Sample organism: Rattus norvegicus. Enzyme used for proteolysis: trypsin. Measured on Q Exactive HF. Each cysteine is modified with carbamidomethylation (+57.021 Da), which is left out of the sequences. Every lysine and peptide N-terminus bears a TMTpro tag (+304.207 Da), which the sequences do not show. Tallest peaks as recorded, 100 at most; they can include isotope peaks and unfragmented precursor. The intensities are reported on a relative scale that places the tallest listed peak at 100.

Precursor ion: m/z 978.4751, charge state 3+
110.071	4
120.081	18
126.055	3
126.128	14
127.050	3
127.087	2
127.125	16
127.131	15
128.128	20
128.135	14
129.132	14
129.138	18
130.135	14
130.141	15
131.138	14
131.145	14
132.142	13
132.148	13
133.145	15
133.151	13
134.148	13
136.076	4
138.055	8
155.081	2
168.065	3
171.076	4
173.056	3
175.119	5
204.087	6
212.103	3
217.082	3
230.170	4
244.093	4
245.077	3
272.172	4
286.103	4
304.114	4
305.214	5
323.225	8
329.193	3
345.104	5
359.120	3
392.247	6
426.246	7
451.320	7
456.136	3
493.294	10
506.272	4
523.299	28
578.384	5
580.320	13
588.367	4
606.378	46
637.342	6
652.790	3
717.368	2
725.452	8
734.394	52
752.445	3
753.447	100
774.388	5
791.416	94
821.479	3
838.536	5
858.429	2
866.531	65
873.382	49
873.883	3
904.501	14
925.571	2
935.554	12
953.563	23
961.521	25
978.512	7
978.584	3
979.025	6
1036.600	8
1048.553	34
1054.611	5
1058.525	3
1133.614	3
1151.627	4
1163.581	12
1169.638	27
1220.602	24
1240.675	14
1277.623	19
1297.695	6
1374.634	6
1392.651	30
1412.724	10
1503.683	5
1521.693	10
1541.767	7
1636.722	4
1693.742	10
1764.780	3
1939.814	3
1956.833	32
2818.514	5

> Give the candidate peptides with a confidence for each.
STLFLSTDAGDEDGGDSGLGPGGPPGPR
Probability: 0.99
Lower-ranked matches: none found

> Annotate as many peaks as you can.
175.119: y(1)+; 272.172: y(2)+; 329.193: y(3)+; 426.246: y(4)+; 523.299: y(5)+; 580.320: y(6)+; 637.342: y(7)+; 734.394: y(8)+; 791.416: y(9)+; 904.501: y(10)+; 961.521: y(11)+; 1048.553: y(12)+; 1163.581: y(13)+; 1220.602: y(14)+; 1277.623: y(15)+; 1392.651: y(16)+; 1521.693: y(17)+; 1636.722: y(18)+; 1693.742: y(19)+; 1764.780: y(20)+; 392.247: b(1)+; 493.294: b(2)+; 606.378: b(3)+; 753.447: b(4)+; 866.531: b(5)+; 953.563: b(6)+; 1054.611: b(7)+; 1169.638: b(8)+; 1240.675: b(9)+; 1297.695: b(10)+; 1412.724: b(11)+; 1541.767: b(12)+; 506.272: y(5)-NH3+; 717.368: y(8)-NH3+; 774.388: y(9)-NH3+; 1374.634: y(16)-H2O+; 1503.683: y(17)-H2O+; 588.367: b(3)-H2O+; 935.554: b(6)-H2O+; 1036.600: b(7)-H2O+; 1151.627: b(8)-H2O+; 578.384: a(3)+; 725.452: a(4)+; 838.536: a(5)+; 925.571: a(6)+; 127.087: int(GP-CO); 155.081: int(GP); 173.056: int(GD); 212.103: int(GPG); 217.082: int(TD); 244.093: int(DAG); 245.077: int(DE); 286.103: int(STD-H2O); 304.114: int(STD); 345.104: int(DGGD); 359.120: int(DAGD); 120.081: imm. F; 305.214: intact tag; 126.128: tag reporter; 127.125: tag reporter; 127.131: tag reporter; 128.128: tag reporter; 128.135: tag reporter; 129.132: tag reporter; 129.138: tag reporter; 130.135: tag reporter; 130.141: tag reporter; 131.138: tag reporter; 131.145: tag reporter; 132.142: tag reporter; 132.148: tag reporter; 133.145: tag reporter; 133.151: tag reporter; 134.148: tag reporter

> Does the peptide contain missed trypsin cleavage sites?
No site was missed.

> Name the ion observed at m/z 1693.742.
m/z 1693.742 is labelled y(19)+, which refers to the last 19 residues (GDEDGGDSGLGPGGPPGPR), charge 1+.

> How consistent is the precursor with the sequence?
Taking 978.4743 as the calculated m/z, the error equals +0.8 ppm.